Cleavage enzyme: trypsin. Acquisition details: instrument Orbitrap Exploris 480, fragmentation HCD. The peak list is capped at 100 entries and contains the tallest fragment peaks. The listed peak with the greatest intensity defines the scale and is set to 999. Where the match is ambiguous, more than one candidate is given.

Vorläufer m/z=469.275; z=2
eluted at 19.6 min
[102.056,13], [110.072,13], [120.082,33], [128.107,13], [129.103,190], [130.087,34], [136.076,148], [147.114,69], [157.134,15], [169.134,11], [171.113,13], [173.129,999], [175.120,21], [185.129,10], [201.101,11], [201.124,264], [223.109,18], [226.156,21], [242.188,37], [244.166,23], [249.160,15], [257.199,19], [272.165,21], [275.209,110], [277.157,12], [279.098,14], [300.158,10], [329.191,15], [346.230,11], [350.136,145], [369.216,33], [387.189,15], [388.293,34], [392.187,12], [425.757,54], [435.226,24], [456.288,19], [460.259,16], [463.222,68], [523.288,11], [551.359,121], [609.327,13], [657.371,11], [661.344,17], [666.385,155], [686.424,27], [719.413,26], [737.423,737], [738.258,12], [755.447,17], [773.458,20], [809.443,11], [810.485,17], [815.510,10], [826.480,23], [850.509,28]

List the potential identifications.
SLADYLKK
Match confidence: almost certain, 99%
Other candidates: nothing close

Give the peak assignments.
a_2 (173.129); y_6 (737.423); b_2 (201.124); y_1-H2O (129.103); y_5 (666.385); immonium Y (136.076); int ADY (350.136); y_4 (551.359); y_2 (275.209); y_1 (147.114); int LADY (463.222); y_7++ (425.757); int LK (242.188); y_3 (388.293); y_1-NH3 (130.087); y_6++ (369.216); y_7 (850.509); y_6-H2O (719.413); a_3 (244.166); b_3 (272.165); y_2-H2O (257.199); b_4 (387.189); int YL-CO (249.160); int LA-CO (157.134); int DY (279.098); int DYL (392.187); int YL (277.157); int LA (185.129); int LAD (300.158)